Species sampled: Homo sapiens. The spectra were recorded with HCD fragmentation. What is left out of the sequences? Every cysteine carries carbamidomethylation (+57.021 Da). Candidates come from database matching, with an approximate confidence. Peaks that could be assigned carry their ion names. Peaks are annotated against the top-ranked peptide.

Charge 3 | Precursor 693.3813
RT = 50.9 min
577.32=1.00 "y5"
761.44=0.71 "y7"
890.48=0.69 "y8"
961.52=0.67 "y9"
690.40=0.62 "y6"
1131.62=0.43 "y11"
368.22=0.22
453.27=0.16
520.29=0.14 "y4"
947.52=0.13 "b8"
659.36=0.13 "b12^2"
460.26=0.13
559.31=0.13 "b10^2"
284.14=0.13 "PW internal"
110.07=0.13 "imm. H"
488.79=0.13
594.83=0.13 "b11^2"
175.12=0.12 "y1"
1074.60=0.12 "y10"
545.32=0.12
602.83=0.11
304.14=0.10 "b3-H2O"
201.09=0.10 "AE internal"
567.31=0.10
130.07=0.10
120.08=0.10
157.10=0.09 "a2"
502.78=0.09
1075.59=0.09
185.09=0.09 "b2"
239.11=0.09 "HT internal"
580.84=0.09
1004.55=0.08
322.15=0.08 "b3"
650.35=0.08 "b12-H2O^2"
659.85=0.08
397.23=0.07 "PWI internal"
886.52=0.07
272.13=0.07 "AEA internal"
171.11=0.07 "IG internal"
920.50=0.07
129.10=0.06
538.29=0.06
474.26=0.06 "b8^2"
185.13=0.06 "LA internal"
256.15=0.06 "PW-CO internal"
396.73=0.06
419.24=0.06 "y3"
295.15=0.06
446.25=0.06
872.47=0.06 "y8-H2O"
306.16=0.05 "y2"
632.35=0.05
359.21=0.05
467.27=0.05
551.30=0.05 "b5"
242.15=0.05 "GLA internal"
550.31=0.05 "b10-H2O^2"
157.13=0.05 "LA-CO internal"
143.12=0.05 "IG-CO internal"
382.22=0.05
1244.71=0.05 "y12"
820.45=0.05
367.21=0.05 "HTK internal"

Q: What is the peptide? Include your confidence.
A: SPHTKPWIGLAEALGTLMR [high]

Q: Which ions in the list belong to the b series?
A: b2, b3, b5, b8, b10, b11 and b12.

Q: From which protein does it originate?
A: D-3-phosphoglycerate dehydrogenase (PHGDH, O43175), residues 326 to 344.

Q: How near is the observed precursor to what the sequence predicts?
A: Since the calculated m/z is 693.3787, the error works out to +3.8 ppm.

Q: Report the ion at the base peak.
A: The peak at m/z 577.32 is the ion y5, which here means the last 5 residues (GTLMR), charge 1+.